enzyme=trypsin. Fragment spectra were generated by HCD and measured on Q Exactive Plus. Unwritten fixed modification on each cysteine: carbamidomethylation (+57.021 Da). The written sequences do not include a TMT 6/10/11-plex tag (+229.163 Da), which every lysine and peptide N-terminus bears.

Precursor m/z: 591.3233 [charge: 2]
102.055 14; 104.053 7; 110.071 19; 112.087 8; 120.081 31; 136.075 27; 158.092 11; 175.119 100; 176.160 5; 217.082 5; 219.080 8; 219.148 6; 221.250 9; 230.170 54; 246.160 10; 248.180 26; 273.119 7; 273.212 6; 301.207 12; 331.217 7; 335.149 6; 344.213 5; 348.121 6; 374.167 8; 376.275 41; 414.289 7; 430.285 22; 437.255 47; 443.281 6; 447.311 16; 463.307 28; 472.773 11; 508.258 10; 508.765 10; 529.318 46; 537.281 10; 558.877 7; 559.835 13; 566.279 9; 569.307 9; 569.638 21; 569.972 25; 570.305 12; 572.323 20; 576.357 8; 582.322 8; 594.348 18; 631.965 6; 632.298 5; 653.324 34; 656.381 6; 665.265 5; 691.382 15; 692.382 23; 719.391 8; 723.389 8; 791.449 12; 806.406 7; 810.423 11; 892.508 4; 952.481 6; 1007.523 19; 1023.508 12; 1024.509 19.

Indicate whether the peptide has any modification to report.
No.

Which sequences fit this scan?
ALDYVTDR [near certain]

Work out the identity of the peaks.
* 112.087 = immonium R-NH3
* 136.075 = immonium Y
* 158.092 = y_1-NH3
* 175.119 = y_1
* 230.170 = cleaved tag
* 273.119 = y_2-NH3
* 273.212 = a_1
* 301.207 = b_1
* 374.167 = y_3-NH3
* 414.289 = b_2
* 529.318 = b_3
* 582.322 = precursor-H2O^2
* 653.324 = y_5
* 692.382 = b_4
* 791.449 = b_5
* 1007.523 = b_7

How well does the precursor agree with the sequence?
The calculated value is m/z 591.3218, and the resulting error is +2.5 ppm.